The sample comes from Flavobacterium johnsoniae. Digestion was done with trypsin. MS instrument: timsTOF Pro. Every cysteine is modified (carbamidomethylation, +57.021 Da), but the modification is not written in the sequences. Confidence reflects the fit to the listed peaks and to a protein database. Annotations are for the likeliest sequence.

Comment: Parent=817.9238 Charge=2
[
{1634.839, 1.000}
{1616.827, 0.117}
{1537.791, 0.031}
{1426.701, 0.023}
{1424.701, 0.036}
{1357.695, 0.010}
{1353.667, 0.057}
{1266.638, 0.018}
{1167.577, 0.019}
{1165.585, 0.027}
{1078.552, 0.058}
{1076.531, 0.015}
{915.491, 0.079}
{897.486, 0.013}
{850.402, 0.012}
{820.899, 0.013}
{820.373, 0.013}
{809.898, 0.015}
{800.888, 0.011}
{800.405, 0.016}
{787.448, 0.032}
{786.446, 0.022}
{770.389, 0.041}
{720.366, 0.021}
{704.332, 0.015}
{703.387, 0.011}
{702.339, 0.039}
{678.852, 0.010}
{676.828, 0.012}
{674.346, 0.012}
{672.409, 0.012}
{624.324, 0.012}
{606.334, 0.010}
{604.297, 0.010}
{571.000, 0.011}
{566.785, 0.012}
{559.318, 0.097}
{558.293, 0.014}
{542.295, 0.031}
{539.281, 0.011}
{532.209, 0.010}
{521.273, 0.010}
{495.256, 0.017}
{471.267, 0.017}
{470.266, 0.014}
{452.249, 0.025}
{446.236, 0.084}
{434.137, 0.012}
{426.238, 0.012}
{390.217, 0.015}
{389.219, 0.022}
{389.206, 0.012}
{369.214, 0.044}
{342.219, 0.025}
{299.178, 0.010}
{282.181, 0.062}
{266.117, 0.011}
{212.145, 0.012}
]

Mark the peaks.
389.219 = y4; 446.236 = y5 +G; 559.318 = y6 +L; 672.409 = y7 +I; 786.446 = y8 +N; 915.491 = y9 +E; 1078.552 = y10 +Y; 1165.585 = y11 +S; 1266.638 = y12 +T; 1353.667 = y13 +S; 1424.701 = y14 +A; 1537.791 = y15 +L; 282.181 = b3 +PLA; 369.214 = b4 +S; 470.266 = b5 +T; 720.366 = b7 +SY; 1076.531 = b10 +ENI; 542.295 = y6-NH3; 897.486 = y9-H2O; 704.332 = y14-NH3 2+; 452.249 = b5-H2O; 539.281 = b6-H2O; 702.339 = b7-H2O; 1634.839 = p

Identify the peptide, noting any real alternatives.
{"PLASTSYENILGGNAK": "99%"}

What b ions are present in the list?
b3, b4, b5, b7 and b10.

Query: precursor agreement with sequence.
Computed m/z 817.9229, giving +1.2 ppm error.

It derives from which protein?
TonB-dependent Receptor Plug Domain (SAMN05444388_10978, A0A1M5S0F2), residues 618 to 633.